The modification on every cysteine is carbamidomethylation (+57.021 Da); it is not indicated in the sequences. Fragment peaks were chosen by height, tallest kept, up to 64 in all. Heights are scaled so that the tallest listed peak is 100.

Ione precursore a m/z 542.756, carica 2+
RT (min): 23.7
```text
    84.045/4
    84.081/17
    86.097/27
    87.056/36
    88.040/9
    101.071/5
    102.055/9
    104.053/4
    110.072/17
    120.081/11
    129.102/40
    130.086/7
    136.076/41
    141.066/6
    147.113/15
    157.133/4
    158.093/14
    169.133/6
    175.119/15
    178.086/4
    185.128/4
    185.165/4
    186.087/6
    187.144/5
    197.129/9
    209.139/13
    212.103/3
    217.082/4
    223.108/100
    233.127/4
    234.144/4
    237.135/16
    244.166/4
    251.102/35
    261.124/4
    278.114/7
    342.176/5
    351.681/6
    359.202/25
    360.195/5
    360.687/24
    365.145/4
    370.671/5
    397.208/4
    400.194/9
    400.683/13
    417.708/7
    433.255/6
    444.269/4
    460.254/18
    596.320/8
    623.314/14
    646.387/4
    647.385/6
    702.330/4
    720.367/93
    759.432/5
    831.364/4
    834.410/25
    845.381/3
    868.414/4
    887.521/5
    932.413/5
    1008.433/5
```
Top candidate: SYNPYTPSR (near certain)
Calculated monoisotopic mass: 1083.4985 Da; Bonds covered: 6 of 8; Residues the ladder does not order: S1-Y2, P7-S8
Peak assignments:
```text
    84.045/4 <unknown>
    84.081/17 <unknown>
    86.097/27 <unknown>
    87.056/36 <imm. N>
    88.040/9 <unknown>
    101.071/5 <unknown>
    102.055/9 <unknown>
    104.053/4 <unknown>
    110.072/17 <unknown>
    120.081/11 <unknown>
    129.102/40 <unknown>
    130.086/7 <unknown>
    136.076/41 <imm. Y>
    141.066/6 <unknown>
    147.113/15 <unknown>
    157.133/4 <unknown>
    158.093/14 <y1-NH3>
    169.133/6 <unknown>
    175.119/15 <y1>
    178.086/4 <unknown>
    185.128/4 <unknown>
    185.165/4 <unknown>
    186.087/6 <unknown>
    187.144/5 <unknown>
    197.129/9 <unknown>
    209.139/13 <unknown>
    212.103/3 <internal-NP>
    217.082/4 <unknown>
    223.108/100 <a2>
    233.127/4 <internal-PY-CO>
    234.144/4 <unknown>
    237.135/16 <unknown>
    244.166/4 <unknown>
    251.102/35 <b2>
    261.124/4 <internal-PY>
    278.114/7 <internal-YN>
    342.176/5 <y3-NH3>
    351.681/6 <y6-H2O^2>
    359.202/25 <y3>
    360.195/5 <unknown>
    360.687/24 <y6^2>
    365.145/4 <b3>
    370.671/5 <unknown>
    397.208/4 <unknown>
    400.194/9 <unknown>
    400.683/13 <unknown>
    417.708/7 <y7^2>
    433.255/6 <unknown>
    444.269/4 <unknown>
    460.254/18 <y4>
    596.320/8 <unknown>
    623.314/14 <y5>
    646.387/4 <unknown>
    647.385/6 <unknown>
    702.330/4 <unknown>
    720.367/93 <y6>
    759.432/5 <unknown>
    831.364/4 <unknown>
    834.410/25 <y7>
    845.381/3 <unknown>
    868.414/4 <unknown>
    887.521/5 <unknown>
    932.413/5 <unknown>
    1008.433/5 <unknown>
```
Looks chimeric with: HVPVYVTEDM(ox)VGHK (3+), giving y1 147.113, b2 237.135, b4 433.255, b5 596.320, y7 831.364, y8 932.413

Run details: Proteins were cut into peptides with trypsin.